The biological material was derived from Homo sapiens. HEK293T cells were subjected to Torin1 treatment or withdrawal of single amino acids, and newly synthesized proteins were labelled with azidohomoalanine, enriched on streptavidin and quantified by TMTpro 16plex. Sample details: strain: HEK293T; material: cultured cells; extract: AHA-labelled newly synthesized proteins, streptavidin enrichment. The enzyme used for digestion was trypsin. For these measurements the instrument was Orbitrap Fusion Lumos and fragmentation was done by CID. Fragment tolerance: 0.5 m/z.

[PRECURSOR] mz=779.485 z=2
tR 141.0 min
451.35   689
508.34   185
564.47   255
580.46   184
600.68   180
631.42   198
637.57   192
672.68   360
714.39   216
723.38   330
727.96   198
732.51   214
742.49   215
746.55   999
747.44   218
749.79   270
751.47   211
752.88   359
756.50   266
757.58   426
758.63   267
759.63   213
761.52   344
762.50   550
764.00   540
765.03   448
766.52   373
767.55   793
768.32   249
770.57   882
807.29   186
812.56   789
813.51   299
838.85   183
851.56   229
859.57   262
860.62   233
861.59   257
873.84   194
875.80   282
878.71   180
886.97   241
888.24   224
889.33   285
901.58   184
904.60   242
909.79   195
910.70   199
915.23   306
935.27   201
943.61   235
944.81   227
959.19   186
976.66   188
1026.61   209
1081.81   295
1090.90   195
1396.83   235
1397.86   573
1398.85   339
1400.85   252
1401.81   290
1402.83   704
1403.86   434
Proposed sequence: (tmtpro)-GGLVDLLQVLAR (prob. 0.90)
Cleavages seen: 4 of 11 | Protein match: AP-5 complex subunit beta-1 (AP5B1, Q2VPB7) | Protein positions: 590-601 | Protein's organism: Homo sapiens | Observed mass: 1556.955 Da | Order not shown by the fragments: G1-L3, L7-R12
Peak identities: b4 631.42; b5 746.55; b5 isotope 747.44; precursor-H2O++ 770.57; y7 812.56; y7 isotope 813.51; b6 859.57; y9 1026.61